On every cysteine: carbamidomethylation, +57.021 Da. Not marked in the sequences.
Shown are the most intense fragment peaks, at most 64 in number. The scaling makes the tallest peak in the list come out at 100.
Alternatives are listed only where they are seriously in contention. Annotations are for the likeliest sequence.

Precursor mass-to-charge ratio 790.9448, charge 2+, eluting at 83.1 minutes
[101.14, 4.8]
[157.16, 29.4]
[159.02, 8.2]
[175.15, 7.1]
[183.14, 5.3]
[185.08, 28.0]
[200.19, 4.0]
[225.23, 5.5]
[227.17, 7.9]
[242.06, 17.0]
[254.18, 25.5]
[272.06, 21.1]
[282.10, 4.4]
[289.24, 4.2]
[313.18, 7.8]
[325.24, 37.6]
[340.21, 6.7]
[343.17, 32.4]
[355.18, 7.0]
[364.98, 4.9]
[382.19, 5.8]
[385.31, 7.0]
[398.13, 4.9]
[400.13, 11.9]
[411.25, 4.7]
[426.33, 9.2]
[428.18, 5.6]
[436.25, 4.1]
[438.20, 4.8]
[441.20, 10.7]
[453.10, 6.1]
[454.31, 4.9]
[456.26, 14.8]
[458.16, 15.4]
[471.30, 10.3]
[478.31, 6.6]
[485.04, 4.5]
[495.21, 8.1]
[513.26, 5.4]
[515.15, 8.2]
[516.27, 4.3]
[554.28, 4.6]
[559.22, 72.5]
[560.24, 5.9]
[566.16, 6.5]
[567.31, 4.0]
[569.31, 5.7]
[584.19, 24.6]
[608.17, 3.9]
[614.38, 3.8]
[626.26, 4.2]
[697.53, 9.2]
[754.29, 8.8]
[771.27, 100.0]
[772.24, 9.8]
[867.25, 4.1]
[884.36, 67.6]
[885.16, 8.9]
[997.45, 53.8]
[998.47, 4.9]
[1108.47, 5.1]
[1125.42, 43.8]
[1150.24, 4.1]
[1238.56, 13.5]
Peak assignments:
y1 +R 175.15
y3 +PW 458.16
y4 +T 559.22
y6 +PD 771.27
y7 +L 884.36
y8 +I 997.45
y9 +Q 1125.42
y10 +L 1238.56
b2 +AI 185.08
b3 +S 272.06
b4 +A 343.17
b5 +L 456.26
b6 +Q 584.19
b7 +I 697.53
y3-NH3 441.20
y6-NH3 754.29
y7-NH3 867.25
y9-NH3 1108.47
b3-H2O 254.18
b4-H2O 325.24
b5-H2O 438.20
b6-H2O 566.16
a5 428.18
a2 or y1-H2O 157.16
imm(W) 159.02
y4 M+1 560.24
y6 M+1 772.24
y8 M+1 998.47
Candidate sequences:
#1 AISALQILPDTPWR (99%)
Elemental formula: C73H117N19O20; Calculated mass: 1579.8722 Da; Precursor mass error: +1.8 ppm; Matched intensity: 75%; Cleavages seen: 10 of 13; Neutral mass: 1579.875 Da

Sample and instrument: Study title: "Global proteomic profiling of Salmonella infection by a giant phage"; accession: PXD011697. Organism: Salmonella phage SPN3US. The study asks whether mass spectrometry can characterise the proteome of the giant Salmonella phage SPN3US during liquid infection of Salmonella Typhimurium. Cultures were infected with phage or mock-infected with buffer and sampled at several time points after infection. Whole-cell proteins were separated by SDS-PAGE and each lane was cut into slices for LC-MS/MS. enzyme=trypsin. Instrument for these spectra: Orbitrap Fusion Lumos. MS2 resolution: low (0.5 m/z tolerance).